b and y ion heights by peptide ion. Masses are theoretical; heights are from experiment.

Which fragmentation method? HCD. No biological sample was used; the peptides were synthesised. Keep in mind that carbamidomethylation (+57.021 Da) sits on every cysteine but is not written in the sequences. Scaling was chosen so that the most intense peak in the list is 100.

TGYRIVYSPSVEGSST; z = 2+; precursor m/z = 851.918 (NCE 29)
120.066 11 y1
159.076 3 b2
207.098 45 y2
294.130 7 y3
322.140 1 b3
351.151 8 y4
470.748 9 b8^2
478.241 21 b4
480.194 29 y5
519.274 10 b9^2
562.790 19 b10^2
579.262 7 y6
591.325 16 b5
612.325 6 b11^2
666.294 2 y7
676.846 11 b12^2
690.393 62 b6
705.357 9 b13^2
748.873 4 b14^2
763.347 38 y8
792.389 1 b15^2
850.379 16 y9
853.457 93 b7
940.489 100 b8
1013.442 3 y10
1037.542 2 b9
1124.573 43 b10
1223.642 66 b11
1352.684 54 b12
1381.696 5 y13
1409.706 22 b13
1496.738 18 b14

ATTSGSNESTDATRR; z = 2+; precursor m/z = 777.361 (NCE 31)
173.092 7 b2
175.119 42 y1
331.220 3 y2
403.709 9 y7^2
432.268 4 y3
468.231 5 y8^2
503.305 100 y4
505.225 3 b6
525.252 8 y9^2
568.768 7 y10^2
597.279 14 y11^2
618.332 7 y5
619.268 4 b7
640.795 18 y12^2
691.319 35 y13^2
741.843 22 y14^2
748.311 13 b8
806.411 17 y7
1049.497 5 y9
1051.417 22 b11
1193.551 4 y11
1280.583 3 y12
1379.603 17 b14

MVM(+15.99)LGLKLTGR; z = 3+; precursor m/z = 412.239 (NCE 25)
175.119 2 y1
223.640 2 y4^2
231.116 11 b2
232.140 3 y2
287.687 4 y5^2
333.188 14 y3
344.229 1 y6^2
372.740 12 y7^2
378.152 4 b3
429.282 20 y8^2
446.272 23 y4
502.800 100 y9^2
548.257 2 b5
552.334 97 y10^2
574.367 10 y5
661.341 1 b6
687.451 2 y6
744.473 10 y7
857.557 7 y8

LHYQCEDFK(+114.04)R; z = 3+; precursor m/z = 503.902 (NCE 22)
175.119 15 y1
251.150 55 b2
271.640 6 b4^2
282.666 18 y3^2
340.180 11 y4^2
351.655 16 b5^2
414.214 15 b3
416.176 14 b6^2
417.257 32 y2
473.690 27 b7^2
484.716 15 y6^2
542.272 36 b4
548.746 6 y7^2
564.325 59 y3
630.277 82 y8^2
679.352 100 y4
702.303 31 b5
808.395 27 y5
831.345 13 b6
946.372 27 b7
968.425 16 y6

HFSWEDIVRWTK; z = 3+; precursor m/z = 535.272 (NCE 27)
147.113 18 y1
248.160 6 y2
279.627 3 b4^2
285.135 58 b2
344.148 4 b5^2
345.208 4 y5^2
372.167 6 b3
401.661 3 b6^2
401.750 51 y6^2
434.240 5 y3
458.203 1 b7^2
459.264 17 y7^2
523.785 6 y8^2
558.246 13 b4
585.788 11 b9^2
590.341 15 y4
616.825 14 y9^2
660.341 100 y10^2
678.828 11 b10^2
687.289 11 b5
689.409 28 y5
729.352 31 b11^2
733.875 91 y11^2
802.315 40 b6
802.493 8 y6
915.400 5 b7
917.520 12 y7
1046.563 6 y8

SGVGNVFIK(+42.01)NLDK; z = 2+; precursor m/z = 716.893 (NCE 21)
147.113 4 y1
244.129 8 b3
262.140 7 y2
301.151 6 b4
375.224 4 y3
415.194 8 b5
489.267 17 y4
509.800 1 y8^2
514.262 26 b6
595.332 10 y10^2
644.867 13 y11^2
659.372 29 y5
661.330 5 b7
673.377 2 y12^2
772.456 26 y6
774.414 9 b8
919.525 100 y7
944.520 7 b9
1018.593 19 y8
1058.563 2 b10
1132.636 12 y9
1171.647 5 b11
1189.658 27 y10
1286.674 5 b12